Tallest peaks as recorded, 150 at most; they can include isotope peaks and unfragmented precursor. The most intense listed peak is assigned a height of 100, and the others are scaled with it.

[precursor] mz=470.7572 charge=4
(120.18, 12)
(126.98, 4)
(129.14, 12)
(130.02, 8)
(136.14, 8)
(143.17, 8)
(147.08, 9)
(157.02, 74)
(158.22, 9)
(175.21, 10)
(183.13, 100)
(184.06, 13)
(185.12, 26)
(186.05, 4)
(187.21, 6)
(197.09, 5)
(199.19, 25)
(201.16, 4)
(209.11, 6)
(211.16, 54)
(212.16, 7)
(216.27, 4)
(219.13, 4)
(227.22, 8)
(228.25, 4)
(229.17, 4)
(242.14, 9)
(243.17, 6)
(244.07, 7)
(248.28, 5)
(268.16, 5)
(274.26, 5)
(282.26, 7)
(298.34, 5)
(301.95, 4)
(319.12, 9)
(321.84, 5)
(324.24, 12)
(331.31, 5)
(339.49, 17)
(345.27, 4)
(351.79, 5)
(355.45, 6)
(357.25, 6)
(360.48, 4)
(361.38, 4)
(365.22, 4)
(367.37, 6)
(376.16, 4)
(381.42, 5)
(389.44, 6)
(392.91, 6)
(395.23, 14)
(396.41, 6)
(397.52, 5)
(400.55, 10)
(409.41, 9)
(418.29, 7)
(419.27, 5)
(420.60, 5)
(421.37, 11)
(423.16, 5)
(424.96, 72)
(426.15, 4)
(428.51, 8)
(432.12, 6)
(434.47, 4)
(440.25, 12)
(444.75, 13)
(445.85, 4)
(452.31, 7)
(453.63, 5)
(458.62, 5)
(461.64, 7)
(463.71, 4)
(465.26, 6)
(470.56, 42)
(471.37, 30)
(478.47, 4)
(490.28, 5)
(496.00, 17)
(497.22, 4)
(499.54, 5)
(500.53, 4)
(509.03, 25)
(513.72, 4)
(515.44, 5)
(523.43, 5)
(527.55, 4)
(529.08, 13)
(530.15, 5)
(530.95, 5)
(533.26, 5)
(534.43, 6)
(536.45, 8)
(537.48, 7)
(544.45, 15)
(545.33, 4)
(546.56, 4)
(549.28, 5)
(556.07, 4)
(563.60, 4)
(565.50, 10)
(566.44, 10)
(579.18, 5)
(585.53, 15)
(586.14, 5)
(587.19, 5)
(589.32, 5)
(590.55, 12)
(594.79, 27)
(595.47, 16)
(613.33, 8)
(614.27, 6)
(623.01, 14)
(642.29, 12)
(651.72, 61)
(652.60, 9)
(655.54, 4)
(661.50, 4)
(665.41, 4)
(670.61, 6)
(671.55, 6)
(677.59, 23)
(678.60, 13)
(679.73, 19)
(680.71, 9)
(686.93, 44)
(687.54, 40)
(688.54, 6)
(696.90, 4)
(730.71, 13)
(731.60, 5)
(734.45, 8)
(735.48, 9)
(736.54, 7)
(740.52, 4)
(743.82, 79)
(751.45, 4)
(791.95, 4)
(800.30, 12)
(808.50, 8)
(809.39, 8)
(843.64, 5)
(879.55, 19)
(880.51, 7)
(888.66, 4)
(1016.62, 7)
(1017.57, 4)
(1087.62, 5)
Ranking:
* AIPIIALTAHAMSGDRDK (prob. 99%)
Chemical formula: C81H138N24O25S
Theoretical neutral mass: 1878.9986 Da
Error: +0.6 ppm
Explained intensity: 29%
Cleavages seen: 14 of 17
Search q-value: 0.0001
Measured neutral mass: 1879.000 Da
Order not fixed by the main ion series: A1-I2, M12-S13, R16-D17
Assigned peaks:
y1-18: 129.14
y1: 147.08
a2: 157.02
b2: 185.12
b3: 282.26
b4: 395.23
y3: 418.29
y8^2+: 440.25
y9^2+: 509.03
y4: 533.26
y10^2+: 544.45
y5: 590.55
y11^2+: 594.79
y12^2+: 651.72
y13^2+: 686.93
y14^2+: 743.82
y15^2+: 800.30
y7: 808.50
y8: 879.55
y8 isotope: 880.51
y9: 1016.62
y9 isotope: 1017.57
y10: 1087.62

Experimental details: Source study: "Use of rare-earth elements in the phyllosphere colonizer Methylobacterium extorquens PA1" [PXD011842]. Species of origin: Methylorubrum extorquens PA1. Experimental condition: strain: PA1; material: bacterial cells. The proteins underwent trypsin digestion. Fragment spectra were generated by HCD and measured on Orbitrap Fusion. Fragments were measured at unit resolution, so match them within 0.5 m/z.